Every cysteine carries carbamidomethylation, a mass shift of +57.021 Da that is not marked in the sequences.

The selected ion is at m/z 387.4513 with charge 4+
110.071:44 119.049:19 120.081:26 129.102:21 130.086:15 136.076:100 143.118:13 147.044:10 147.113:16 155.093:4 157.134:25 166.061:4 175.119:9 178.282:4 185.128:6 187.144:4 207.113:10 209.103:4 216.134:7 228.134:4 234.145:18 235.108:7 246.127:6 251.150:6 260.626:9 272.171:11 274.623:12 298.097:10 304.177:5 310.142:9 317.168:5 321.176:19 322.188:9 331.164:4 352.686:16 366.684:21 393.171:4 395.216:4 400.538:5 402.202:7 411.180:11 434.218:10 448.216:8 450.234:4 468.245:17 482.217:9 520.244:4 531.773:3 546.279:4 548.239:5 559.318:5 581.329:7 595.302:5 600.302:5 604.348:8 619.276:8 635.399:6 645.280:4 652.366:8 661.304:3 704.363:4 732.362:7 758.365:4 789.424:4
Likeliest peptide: YAIHCIHAIFSSK, probability 0.99
Modifications: only the fixed ones
Molecular formula: C71H107N19O18S
Calculated mass: 1545.7762 Da
Mass error: -0.1 ppm
Bonds covered: 11 of 12
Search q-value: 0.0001
Protein match: Sister chromatid cohesion protein PDS5 homolog B (Pds5b, Q4VA53)
Organism: Mus musculus
Observed mass: 1545.776 Da
Ions assigned:
110.071: imm(H)
120.081: imm(F)
129.102: y1-18
130.086: y1-17
136.076: imm(Y)
147.113: y1
157.134: internal AI-28
185.128: internal AI
207.113: a2
209.103: internal HA
216.134: y2-18
234.145: y2
235.108: b2
251.150: internal IH
298.097: internal HC
321.176: y3
322.188: internal AIH
395.216: y7^2
400.538: y10^3
411.180: internal IHC
448.216: b7^2
450.234: y4-18
468.245: y4
482.217: internal AIHC
531.773: y9^2
548.239: internal HCIH
581.329: y5
600.302: y10^2
645.280: b5
652.366: y6
758.365: b6
789.424: y7

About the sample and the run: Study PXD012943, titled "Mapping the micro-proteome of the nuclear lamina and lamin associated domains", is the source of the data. The sample is from Mus musculus. Peptides were generated by digestion with trypsin. Data were collected with HCD fragmentation on LTQ Orbitrap.